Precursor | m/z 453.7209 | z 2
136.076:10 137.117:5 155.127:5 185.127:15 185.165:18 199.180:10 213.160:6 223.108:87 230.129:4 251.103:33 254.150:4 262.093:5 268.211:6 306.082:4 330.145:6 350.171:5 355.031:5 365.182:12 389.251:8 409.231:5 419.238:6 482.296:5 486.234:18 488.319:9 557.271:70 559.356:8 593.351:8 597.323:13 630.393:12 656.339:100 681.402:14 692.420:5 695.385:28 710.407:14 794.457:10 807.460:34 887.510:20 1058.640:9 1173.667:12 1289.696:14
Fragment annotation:
mz,ion
185.127,y1 +R[Label:13C(6)15N(4)]
486.234,y3 +WD
557.271,y4 +A
656.339,y5 +V
251.103,b2 +SY
350.171,b3 +V
223.108,a2
136.076,imm Y
Peptide: SYVAWDR[Label:13C(6)15N(4)]
Est. probability: 0.95
Theoretical neutral mass: 905.4271 Da; Error: +0.2 ppm; Matched intensity: 51%; Bonds covered: 4 of 6; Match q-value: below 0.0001; Source protein: DNA-dependent protein kinase catalytic subunit (PRKDC, P78527); Residues: 882-888; Organism: Homo sapiens; Observed mass: 905.427 Da; Stretches of unproven order: S1-Y2, W5-D6

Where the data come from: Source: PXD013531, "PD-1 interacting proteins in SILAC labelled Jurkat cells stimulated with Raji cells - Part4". Sample: Homo sapiens. Experimental condition: strain: Jurkat T cells with heavy-labelled Raji B cells; material: PD-1-OST affinity-purified complexes from cell lysate; extract: Strep-Tactin affinity purification. The digesting enzyme was trypsin. Measurements were performed with Orbitrap Fusion Lumos as the instrument. Fragment m/z values are singly charged equivalents where a charge could be assigned, and as recorded otherwise.